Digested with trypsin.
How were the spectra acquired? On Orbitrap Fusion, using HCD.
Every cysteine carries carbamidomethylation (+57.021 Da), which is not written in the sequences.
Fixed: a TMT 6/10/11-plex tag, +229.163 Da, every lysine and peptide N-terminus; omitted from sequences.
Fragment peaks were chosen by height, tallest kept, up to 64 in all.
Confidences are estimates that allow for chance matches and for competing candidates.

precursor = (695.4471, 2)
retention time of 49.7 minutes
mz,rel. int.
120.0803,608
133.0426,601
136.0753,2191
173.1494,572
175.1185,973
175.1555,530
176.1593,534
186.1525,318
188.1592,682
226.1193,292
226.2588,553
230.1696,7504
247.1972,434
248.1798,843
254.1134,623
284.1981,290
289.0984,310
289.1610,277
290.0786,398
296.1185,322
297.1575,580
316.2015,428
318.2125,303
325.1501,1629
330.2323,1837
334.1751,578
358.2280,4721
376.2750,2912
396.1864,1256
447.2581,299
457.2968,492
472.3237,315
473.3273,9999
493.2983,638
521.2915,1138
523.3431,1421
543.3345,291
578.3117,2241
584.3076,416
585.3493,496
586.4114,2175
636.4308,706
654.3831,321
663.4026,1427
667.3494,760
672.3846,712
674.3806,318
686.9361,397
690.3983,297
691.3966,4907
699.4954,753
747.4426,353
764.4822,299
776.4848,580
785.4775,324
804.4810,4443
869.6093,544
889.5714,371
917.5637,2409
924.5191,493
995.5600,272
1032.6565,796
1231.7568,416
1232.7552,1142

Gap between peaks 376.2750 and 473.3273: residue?
Between the peaks lies a gap of 97.0523, matching proline (P), for which the residue mass is 97.0528.

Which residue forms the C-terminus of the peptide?
Residue: lysine (K).

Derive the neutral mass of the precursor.
Applying (m/z − 1.00728) × 2 yields 1388.880 Da.

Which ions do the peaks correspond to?
376.2750: y1 | 473.3273: y2 | 586.4114: y3 | 699.4954: y4 | 1032.6565: y7 | 358.2280: b1 | 521.2915: b2 | 578.3117: b3 | 691.3966: b4 | 804.4810: b5 | 917.5637: b6 | 330.2323: a1 | 493.2983: a2 | 663.4026: a4 | 776.4848: a5 | 889.5714: a6 | 686.9361: prec-17^2 | 284.1981: int(GLI) | 334.1751: int(YGL) | 447.2581: int(YGLI) | 136.0753: immonium Y | 230.1696: cleaved tag

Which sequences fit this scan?
* QYGLILPK (99%)

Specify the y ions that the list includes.
y1, y2, y3, y4 and y7.

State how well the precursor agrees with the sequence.
The expected m/z is 695.4471, making the error -0.1 ppm.

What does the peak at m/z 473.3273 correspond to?
The peak at m/z 473.3273 is y2: the last 2 residues (PK), charge 1+.